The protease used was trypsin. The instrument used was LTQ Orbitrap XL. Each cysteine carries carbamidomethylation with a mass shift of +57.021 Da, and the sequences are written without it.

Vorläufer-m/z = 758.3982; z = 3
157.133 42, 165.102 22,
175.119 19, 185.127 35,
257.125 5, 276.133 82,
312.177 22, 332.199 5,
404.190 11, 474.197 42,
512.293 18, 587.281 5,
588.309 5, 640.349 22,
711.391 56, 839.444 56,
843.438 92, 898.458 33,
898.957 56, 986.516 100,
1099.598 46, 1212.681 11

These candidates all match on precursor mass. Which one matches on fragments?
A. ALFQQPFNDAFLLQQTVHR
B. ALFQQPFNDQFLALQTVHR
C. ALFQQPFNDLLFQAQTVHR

Answer: C
Matched b and y fragment ions: 9 for A, 9 for B and 13 for C.

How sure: 99%
Peak assignments:
y1	175.119
y2	312.177
y4	512.293
y5	640.349
y6	711.391
y7	839.444
y8	986.516
y9	1099.598
y10	1212.681
y14^2+	843.438
b2	185.127
b3	332.199
b5	588.309
y15-H2O^2+	898.458
y15-NH3^2+	898.957
a2	157.133
int QQ	257.125
int FQ	276.133
int FQQ	404.190
int PFND	474.197
int PFNDL	587.281